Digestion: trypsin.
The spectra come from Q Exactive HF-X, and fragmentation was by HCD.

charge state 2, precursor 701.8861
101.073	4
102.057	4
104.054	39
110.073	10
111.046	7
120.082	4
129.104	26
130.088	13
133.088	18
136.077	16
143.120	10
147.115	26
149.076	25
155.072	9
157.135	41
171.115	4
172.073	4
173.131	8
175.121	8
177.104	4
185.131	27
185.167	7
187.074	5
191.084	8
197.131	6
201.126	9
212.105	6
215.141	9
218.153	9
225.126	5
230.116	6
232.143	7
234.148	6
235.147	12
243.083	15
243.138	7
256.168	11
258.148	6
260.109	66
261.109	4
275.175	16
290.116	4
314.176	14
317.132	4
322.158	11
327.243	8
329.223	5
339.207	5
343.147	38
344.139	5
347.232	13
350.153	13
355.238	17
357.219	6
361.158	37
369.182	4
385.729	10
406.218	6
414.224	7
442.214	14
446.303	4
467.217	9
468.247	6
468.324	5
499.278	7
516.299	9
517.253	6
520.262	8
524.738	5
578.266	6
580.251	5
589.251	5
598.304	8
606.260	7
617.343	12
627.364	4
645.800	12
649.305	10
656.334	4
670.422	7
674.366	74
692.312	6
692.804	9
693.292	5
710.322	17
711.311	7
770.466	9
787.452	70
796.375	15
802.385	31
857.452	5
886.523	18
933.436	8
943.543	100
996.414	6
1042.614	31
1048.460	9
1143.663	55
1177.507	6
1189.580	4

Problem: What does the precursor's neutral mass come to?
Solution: Applying (m/z − 1.00728) × 2 yields 1401.758 Da.

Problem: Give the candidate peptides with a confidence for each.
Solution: MQTVGVIGTGNIGR
Reliability: 99%

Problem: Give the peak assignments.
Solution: 175.121 y1, 232.143 y2, 516.299 y5, 617.343 y6, 674.366 y7, 787.452 y8, 886.523 y9, 943.543 y10, 1042.614 y11, 1143.663 y12, 260.109 b2, 361.158 b3, 517.253 b5, 627.364 y13-H2O++, 243.083 b2-NH3, 343.147 b3-H2O, 442.214 b4-H2O, 598.304 b6-H2O, 143.120 internal-IG-CO, 171.115 internal-IG, 172.073 internal-GN, 173.131 internal-TV-CO, 201.126 internal-TV, 212.105 internal-QT-H2O, 230.116 internal-QT, 256.168 internal-VGV, 258.148 internal-TVG, 357.219 internal-TVGV, 101.073 Q immonium, 104.054 M immonium

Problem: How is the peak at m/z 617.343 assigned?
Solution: The ion at m/z 617.343 is y6, corresponding to the last 6 residues (TGNIGR), charge 1+.

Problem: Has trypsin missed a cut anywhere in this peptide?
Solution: Count: 0.

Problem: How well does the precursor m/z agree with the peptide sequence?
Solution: That is an error of +12.7 ppm, since the calculated m/z is 701.8772.